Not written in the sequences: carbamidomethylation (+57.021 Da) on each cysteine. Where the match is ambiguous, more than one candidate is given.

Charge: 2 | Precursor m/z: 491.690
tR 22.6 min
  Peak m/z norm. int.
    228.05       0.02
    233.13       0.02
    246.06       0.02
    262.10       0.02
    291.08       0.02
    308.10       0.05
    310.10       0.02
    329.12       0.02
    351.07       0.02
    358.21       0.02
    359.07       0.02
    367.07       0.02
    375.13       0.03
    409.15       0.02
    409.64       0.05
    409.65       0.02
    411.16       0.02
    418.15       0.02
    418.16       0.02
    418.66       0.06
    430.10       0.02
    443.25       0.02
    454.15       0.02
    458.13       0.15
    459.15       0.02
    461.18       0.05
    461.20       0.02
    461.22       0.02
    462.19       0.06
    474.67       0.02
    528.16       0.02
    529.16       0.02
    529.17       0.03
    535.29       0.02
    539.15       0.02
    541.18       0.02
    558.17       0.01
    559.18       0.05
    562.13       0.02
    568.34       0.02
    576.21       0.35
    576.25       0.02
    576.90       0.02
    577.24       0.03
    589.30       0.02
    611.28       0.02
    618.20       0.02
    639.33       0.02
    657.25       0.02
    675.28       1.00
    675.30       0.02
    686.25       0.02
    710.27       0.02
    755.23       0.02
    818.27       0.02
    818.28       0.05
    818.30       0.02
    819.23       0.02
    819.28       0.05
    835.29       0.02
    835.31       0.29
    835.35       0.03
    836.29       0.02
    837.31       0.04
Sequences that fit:
1) FCVDY(ph)AK, very strong, 98%
Elemental formula: C41H60N9O15PS
Calculated mass: 981.3667 Da
Intensity explained: 68%
Bonds covered: 4 of 6
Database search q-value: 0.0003
Species: Homo sapiens
Residues whose order the peaks leave open: Y5-K7
Peaks accounted for: y5 (675.28), y4 (576.21), y6 (835.31), int VDY(ph) (458.13), b2 (308.10), y4-NH3 (559.18), y6-NH3 isotope (819.28), y6-NH3 (818.28), y3 (461.18), y6-NH3^2 (409.64), int CVD (375.13), b6-H2O (818.27), int DY(ph) (359.07), y6-H2O^2 (409.15), y6^2 (418.15)

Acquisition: Sample source (organism): Homo sapiens. The digesting enzyme was trypsin.